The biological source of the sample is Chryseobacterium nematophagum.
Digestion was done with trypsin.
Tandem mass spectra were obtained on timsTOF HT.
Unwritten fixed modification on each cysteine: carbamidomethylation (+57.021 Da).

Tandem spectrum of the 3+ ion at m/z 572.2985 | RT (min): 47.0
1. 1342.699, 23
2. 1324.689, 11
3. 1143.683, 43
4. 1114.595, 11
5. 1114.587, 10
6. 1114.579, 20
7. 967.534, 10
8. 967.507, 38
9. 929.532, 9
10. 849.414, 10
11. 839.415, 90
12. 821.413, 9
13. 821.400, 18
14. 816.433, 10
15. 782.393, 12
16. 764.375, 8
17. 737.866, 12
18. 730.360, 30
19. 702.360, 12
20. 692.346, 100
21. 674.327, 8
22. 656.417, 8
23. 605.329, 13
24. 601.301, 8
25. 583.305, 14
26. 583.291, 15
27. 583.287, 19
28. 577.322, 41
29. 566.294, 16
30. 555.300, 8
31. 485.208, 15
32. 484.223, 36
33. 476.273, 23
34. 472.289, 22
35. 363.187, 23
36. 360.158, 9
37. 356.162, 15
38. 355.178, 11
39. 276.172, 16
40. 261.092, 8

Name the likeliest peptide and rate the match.
QLMEVFKFDTISEK
Match probability: 99%

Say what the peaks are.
{"y3": 363.187, "y4": 476.273, "y5": 577.322, "y6": 692.346, "y7": 839.415, "y8": 967.507, "y9": 1114.579, "y11": 1342.699, "b5": 601.301, "y6-H2O": 674.327, "y7-H2O": 821.400, "y11-H2O": 1324.689, "b3-H2O": 355.178, "b3-NH3": 356.162, "b4-H2O": 484.223, "b4-NH3": 485.208, "b5-H2O": 583.291, "b6-H2O": 730.360, "parent-H2O+++": 566.294, "internal-ME": 261.092, "internal-FK": 276.172, "internal-MEV": 360.158}

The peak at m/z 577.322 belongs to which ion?
Peak m/z 577.322 -> y5: the last 5 residues (TISEK), charge 1+.

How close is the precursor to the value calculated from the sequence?
Since the calculated m/z is 572.2955, the error works out to +5.2 ppm.

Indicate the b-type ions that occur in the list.
b5.